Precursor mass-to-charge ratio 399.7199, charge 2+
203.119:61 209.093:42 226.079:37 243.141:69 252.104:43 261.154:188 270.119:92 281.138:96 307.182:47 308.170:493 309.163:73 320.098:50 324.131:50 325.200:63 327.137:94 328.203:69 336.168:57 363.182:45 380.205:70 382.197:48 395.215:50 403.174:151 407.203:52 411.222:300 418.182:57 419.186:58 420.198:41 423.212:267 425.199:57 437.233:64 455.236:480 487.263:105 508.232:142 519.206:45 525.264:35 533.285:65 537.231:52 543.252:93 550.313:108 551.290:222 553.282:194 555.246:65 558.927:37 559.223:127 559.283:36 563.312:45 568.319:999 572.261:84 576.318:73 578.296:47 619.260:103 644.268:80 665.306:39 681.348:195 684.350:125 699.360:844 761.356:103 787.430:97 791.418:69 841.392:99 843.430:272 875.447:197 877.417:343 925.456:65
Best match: VMLGHNK 95%
Elemental formula: C34H59N11O9S
Monoisotopic mass: 797.4218 Da
Explained intensity: 39%
Cleavages seen: 4 of 6
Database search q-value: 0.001
Measured neutral mass: 797.425 Da
Order not shown by the fragments: G4-H5, N6-K7
Fragment ions: 261.154: y2, 455.236: y4, 568.319: y5, 699.360: y6, 380.205: y3-H2O, 551.290: y5-NH3, 203.119: a2, 308.170: int. LGH

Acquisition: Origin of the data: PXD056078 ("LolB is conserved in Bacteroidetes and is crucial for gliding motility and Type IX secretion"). The specimen is from Flavobacterium johnsoniae. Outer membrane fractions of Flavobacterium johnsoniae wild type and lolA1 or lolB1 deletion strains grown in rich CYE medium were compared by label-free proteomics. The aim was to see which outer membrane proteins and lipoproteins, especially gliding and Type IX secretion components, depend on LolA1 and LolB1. The enzyme used for digestion was trypsin. Mass spectrometer used: timsTOF Pro.